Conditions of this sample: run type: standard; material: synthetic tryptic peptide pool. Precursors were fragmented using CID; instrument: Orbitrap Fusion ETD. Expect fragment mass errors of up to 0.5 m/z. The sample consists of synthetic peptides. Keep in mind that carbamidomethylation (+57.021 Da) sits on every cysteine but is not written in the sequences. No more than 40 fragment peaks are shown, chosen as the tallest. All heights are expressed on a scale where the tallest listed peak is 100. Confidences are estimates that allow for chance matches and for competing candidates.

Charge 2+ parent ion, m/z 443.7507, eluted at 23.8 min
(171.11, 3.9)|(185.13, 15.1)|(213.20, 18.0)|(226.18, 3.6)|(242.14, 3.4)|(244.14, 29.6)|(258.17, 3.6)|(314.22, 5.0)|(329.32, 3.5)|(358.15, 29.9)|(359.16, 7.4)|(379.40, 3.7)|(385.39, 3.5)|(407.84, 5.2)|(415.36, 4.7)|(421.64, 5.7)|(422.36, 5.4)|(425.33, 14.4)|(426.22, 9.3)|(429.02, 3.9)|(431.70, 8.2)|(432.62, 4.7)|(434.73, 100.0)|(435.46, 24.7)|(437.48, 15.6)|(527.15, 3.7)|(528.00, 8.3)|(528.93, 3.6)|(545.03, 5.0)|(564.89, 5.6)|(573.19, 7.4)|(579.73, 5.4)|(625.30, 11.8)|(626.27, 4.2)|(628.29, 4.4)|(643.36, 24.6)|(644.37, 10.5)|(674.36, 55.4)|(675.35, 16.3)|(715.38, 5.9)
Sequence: VLTDVDPK (high, 98%)
Mods: none
Elemental formula: C39H67N9O14
Calculated mass: 885.4807 Da
Precursor mass error: +6.9 ppm
Bond coverage: 4 of 7
Measured neutral mass: 885.487 Da
Specificity: one end was not made by the enzyme
Residues the ladder does not order: V1-L2, D4-V5, P7-K8
Peaks accounted for:
a2	185.13
b2	213.20
y2-H2O	226.18
y2	244.14
b3	314.22
y3	359.16
precursor-H2O²⁺	434.73
y5	573.19
b6-H2O	625.30
b6-H2O isotope	626.27
b6	643.36
b6 isotope	644.37
y6	674.36
y6 isotope	675.35